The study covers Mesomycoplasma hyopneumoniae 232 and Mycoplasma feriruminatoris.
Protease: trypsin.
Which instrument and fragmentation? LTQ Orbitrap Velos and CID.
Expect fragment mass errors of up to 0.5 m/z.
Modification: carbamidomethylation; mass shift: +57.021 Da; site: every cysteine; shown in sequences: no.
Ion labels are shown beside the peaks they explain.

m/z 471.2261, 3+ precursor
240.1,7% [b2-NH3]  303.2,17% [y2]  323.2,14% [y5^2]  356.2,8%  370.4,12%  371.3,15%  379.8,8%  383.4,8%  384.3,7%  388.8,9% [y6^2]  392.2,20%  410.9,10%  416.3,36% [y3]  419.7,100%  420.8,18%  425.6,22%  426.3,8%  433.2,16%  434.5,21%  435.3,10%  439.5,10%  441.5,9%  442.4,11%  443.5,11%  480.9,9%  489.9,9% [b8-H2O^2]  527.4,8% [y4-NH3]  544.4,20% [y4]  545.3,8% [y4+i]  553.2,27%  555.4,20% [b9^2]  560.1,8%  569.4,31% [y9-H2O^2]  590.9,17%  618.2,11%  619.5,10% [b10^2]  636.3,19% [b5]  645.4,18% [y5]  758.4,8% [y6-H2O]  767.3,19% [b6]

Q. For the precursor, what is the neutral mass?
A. 1410.656 Da, i.e. (m/z − 1.00728) × 3.

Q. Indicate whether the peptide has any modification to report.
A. The answer is no.

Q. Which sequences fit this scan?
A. QQDTYMTQLQR, probability 0.99

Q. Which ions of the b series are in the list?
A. b5, b6, b9 and b10.

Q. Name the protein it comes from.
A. Pyruvate dehydrogenase E1 component subunit alpha (pdhA, Q601D7, Mesomycoplasma hyopneumoniae), residues 63 to 73.

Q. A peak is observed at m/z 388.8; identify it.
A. The annotation at m/z 388.8 is y6^2, which stands for the last 6 residues (MTQLQR), charge 2+.